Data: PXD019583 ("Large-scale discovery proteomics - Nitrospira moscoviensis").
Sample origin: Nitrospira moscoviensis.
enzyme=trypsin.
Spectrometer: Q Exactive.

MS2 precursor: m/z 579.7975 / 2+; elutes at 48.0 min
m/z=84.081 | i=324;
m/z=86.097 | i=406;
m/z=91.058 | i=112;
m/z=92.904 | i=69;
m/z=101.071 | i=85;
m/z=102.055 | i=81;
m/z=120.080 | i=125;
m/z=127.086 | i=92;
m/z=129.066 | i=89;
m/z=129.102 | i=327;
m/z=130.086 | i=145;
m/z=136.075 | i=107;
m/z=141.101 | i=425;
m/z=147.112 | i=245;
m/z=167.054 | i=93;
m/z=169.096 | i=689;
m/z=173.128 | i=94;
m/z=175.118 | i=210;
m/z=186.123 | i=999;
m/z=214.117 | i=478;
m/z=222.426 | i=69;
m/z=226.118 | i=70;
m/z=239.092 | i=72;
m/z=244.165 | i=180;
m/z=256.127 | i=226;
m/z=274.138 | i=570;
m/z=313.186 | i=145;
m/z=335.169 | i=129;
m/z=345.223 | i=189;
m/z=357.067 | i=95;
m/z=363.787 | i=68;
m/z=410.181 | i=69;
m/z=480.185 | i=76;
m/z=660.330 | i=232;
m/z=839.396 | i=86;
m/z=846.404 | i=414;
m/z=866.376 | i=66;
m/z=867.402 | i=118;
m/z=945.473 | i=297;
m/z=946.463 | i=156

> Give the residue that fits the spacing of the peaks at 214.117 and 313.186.
A gap of 99.069 fits valine (V), residue mass 99.068.

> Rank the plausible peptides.
NVVWAEDAVR
Estimated probability: 0.99
Alternatives: none found

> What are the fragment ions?
102.06 Imm-E | 175.12 y(1) | 186.12 a(2) | 214.12 b(2) | 313.19 b(3) | 345.22 y(3) | 660.33 y(6) | 846.40 y(7) | 867.40 b(8)-18 | 945.47 y(8)

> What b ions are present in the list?
b2 and b3.

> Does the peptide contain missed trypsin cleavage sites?
The peptide contains none.

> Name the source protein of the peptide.
Membrane-bound serine protease (NITMOv2_0376, A0A0K2G882), residues 173 to 182.

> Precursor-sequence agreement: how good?
The computed m/z is 579.7987; the error is therefore -2.1 ppm.